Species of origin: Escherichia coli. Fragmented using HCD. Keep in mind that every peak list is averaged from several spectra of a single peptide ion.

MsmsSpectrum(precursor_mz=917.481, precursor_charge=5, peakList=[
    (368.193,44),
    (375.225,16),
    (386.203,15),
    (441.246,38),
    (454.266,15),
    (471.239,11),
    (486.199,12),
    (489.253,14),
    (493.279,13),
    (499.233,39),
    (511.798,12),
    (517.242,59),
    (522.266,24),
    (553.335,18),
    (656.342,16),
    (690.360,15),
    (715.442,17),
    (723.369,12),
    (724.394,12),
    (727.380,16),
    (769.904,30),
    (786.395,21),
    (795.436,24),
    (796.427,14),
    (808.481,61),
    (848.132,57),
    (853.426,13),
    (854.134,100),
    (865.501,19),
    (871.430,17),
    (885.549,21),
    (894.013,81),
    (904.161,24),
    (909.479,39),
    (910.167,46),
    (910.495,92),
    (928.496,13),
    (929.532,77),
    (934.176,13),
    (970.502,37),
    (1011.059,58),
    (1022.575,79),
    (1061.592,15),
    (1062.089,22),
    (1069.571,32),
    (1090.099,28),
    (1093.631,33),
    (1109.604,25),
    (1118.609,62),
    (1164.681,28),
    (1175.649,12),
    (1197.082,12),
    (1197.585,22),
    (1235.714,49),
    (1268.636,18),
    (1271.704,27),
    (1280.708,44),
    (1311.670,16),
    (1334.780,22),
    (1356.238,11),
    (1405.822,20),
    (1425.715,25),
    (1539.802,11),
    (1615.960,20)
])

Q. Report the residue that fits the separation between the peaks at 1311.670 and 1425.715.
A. The residue mass of asparagine (N) is 114.043, which matches the gap of 114.045.

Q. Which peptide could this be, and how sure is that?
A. {"SLAGGMPLSGVVGNANIMDAPAPGGLGGTYAGNPLAVAAAHAVLNIIDK": 0.99}

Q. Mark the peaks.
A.
375.225: y3 +IDK
715.442: y6 +LNI
885.549: y8 +AV
511.798: y9^2+ +H
1093.631: y10 +A
1164.681: y11 +A
1235.714: y12 +A
1334.780: y13 +V
1405.822: y14 +A
1615.960: y16 +PL
808.481: y16^2+
865.501: y17^2+ +N
894.013: y18^2+ +G
929.532: y19^2+ +A
1011.059: y20^2+ +Y
1061.592: y21^2+ +T
1090.099: y22^2+ +G
1118.609: y23^2+ +G
1280.708: y27^2+
854.134: y27^3+
910.167: y29^3+ +PA
386.203: b5
517.242: b6 +M
727.380: b8 +PL
871.430: b10 +SG
970.502: b11 +V
1069.571: b12 +V
1311.670: b15 +GNA
1425.715: b16 +N
1109.604: y23-H2O^2+
1271.704: y27-H2O^2+
1356.238: y29-NH3^2+
368.193: b5-H2O
499.233: b6-H2O
853.426: b10-H2O
489.253: a6
454.266: internal PLSGV
493.279: internal PAPGGL
553.335: internal PLSGVV
910.495: y29^3+ M+1
1062.089: y21^2+ M+1

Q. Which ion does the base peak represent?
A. At m/z 854.134 the ion is y27^3+, which denotes the last 27 residues (PGGLGGTYAGNPLAVAAAHAVLNIIDK), charge 3+.

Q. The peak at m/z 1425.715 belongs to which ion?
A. For m/z 1425.715, the assignment is b16: the first 16 residues (SLAGGMPLSGVVGNAN), charge 1+.

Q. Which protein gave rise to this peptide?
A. 4-aminobutyrate aminotransferase PuuE (puuE, P50457), residues 268 to 316.

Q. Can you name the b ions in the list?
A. b5, b6, b8, b10, b11, b12, b15 and b16.